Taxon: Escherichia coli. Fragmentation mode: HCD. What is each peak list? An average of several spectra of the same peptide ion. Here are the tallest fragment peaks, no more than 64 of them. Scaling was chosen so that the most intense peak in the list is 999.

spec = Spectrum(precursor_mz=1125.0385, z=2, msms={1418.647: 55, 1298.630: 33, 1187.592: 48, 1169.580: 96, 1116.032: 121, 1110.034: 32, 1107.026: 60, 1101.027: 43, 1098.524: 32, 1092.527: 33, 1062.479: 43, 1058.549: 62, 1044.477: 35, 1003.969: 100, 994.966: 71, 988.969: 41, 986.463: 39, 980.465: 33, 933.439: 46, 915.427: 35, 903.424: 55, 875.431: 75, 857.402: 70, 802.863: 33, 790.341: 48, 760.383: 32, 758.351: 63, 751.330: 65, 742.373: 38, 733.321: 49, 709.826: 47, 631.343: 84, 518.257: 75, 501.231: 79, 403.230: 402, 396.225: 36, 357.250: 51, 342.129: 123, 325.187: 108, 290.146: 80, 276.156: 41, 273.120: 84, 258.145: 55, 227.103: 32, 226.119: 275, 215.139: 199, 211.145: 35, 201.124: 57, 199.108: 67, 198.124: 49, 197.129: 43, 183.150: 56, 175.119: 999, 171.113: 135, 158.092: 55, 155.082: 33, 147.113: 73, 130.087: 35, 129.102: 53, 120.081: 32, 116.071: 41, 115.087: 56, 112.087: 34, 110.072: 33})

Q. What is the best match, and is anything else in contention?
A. EIPQVAGSLEEALNELDLDR with a potassium ion in place of a proton (+37.956 Da) (unlocalised) [0.99]

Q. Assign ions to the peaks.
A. y(1) = 175.12, y(2) = 290.15, y(3) = 403.23, y(4) = 518.26, y(5) = 631.34, y(6) = 760.38, y(9) = 1058.55, y(10) = 1187.59, b(9) = 933.44, b(10) = 1062.48, y(1)-NH3 = 158.09, y(2)-NH3 = 273.12, y(4)-NH3 = 501.23, y(6)-H2O = 742.37, y(7)-NH3 = 857.40, y(10)-H2O = 1169.58, y(11)-H2O = 1298.63, b(9)-H2O = 915.43, b(10)-H2O = 1044.48, prec-H2O++ = 1116.03, internal VA = 171.11, internal IP-CO = 183.15, internal PQ-CO = 198.12, internal SL = 201.12, internal IP = 211.15, internal PQ = 226.12, internal GSL = 258.15, internal PQV = 325.19, internal PQVA = 396.23, R-NH3 immonium = 112.09

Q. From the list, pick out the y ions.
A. y1, y2, y3, y4, y5, y6, y9 and y10.